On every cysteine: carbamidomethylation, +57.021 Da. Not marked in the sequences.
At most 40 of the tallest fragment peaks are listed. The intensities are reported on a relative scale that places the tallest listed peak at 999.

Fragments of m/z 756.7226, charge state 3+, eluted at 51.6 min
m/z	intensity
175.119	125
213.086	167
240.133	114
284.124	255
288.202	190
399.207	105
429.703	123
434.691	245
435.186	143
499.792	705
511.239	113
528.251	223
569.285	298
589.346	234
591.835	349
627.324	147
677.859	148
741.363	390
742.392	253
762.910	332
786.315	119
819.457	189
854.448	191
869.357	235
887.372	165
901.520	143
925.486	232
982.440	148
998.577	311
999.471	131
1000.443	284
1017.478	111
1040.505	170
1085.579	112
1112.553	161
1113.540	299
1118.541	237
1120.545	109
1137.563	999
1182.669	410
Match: VSAEN(+0.98)EIGIGDPSPPSKPVFAR
Confidence: likely, 70%
Also possible: VSAENEIGIGDPSPPSKPVFAR isolated at M+1 [long shot, 20%]; something unlisted [long shot, 10%]
The extra dalton could be deamidation or an isotope peak.
Assigned peaks (top candidate): 175.119 -> y1 | 240.133 -> b3-H2O | 499.792 -> y9++ | 589.346 -> y5 | 591.835 -> y11++ | 677.859 -> y13++ | 762.910 -> y15++ | 819.457 -> y16++ | 901.520 -> y8 | 998.577 -> y9 | 1182.669 -> y11

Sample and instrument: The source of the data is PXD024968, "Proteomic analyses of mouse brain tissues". Organism: Mus musculus. The protein sample was treated with trypsin for digestion. Setup: Q Exactive HF, HCD.